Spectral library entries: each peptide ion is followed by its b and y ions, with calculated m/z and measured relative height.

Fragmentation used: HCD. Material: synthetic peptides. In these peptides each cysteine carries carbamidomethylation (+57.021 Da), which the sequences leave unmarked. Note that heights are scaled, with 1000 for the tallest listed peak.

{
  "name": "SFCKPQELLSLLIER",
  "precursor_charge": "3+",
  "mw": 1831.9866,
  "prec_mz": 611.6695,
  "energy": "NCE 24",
  "data": [[175.119, 40, "y1"], [235.108, 210, "b2"], [265.668, 10, "y4²⁺"], [304.162, 80, "y2"], [322.211, 30, "y5²⁺"], [365.727, 30, "y6²⁺"], [374.676, 10, "b6²⁺"], [395.138, 60, "b3"], [417.246, 390, "y3"], [422.269, 50, "y7²⁺"], [439.197, 160, "b7²⁺"], [495.739, 340, "b8²⁺"], [523.233, 30, "b4"], [530.330, 540, "y4"], [552.281, 170, "b9²⁺"], [595.797, 130, "b10²⁺"], [643.414, 270, "y5"], [652.339, 40, "b11²⁺"], [655.888, 40, "y11²⁺"], [708.881, 30, "b12²⁺"], [719.935, 90, "y12²⁺"], [730.446, 1000, "y6"], [748.345, 30, "b6"], [799.950, 770, "y13²⁺"], [843.530, 370, "y7"], [873.485, 20, "y14²⁺"], [877.387, 220, "b7"], [956.614, 40, "y8"], [990.471, 260, "b8"], [1085.656, 20, "y9"], [1103.555, 70, "b9"], [1190.587, 40, "b10"], [1303.672, 20, "b11"], [1310.768, 50, "y11"]]
}

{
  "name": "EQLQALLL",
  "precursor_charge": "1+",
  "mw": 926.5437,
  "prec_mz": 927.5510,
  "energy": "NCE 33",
  "data": [[258.108, 1000, "b2"], [371.193, 672, "b3"], [499.251, 394, "b4"], [570.288, 869, "b5"], [683.372, 836, "b6"], [796.456, 262, "b7"]]
}

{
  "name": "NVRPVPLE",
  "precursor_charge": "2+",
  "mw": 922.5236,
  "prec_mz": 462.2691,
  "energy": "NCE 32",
  "data": [[148.060, 230, "y1"], [214.119, 10, "b2"], [261.145, 50, "y2"], [283.674, 80, "b5²⁺"], [332.200, 80, "b6²⁺"], [358.197, 120, "y3"], [370.220, 90, "b3"], [467.272, 30, "b4"], [566.341, 1000, "b5"], [663.394, 10, "b6"], [710.420, 60, "y6"], [776.478, 170, "b7"]]
}